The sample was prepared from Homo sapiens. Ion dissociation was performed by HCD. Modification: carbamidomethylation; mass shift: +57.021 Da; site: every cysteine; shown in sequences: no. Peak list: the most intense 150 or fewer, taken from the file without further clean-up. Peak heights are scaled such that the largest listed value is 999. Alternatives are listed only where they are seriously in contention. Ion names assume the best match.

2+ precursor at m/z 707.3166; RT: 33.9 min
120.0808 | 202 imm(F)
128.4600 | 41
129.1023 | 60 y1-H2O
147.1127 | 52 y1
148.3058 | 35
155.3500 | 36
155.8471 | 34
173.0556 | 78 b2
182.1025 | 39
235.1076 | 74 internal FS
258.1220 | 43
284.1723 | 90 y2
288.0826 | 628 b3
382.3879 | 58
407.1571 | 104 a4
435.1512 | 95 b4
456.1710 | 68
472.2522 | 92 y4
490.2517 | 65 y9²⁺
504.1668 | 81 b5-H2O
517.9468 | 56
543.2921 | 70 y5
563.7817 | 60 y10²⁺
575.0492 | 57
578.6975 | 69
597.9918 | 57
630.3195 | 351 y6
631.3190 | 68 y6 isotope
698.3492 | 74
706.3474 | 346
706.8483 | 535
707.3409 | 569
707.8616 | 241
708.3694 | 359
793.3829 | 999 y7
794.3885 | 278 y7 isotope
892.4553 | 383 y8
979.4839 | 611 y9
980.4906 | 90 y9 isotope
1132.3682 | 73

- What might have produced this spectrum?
  N[+0.9840]GDFSVYSASTHK
Confidence: 99%
Other contenders: -

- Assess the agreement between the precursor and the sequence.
  From the calculated m/z, 707.3177, an error of -1.5 ppm follows.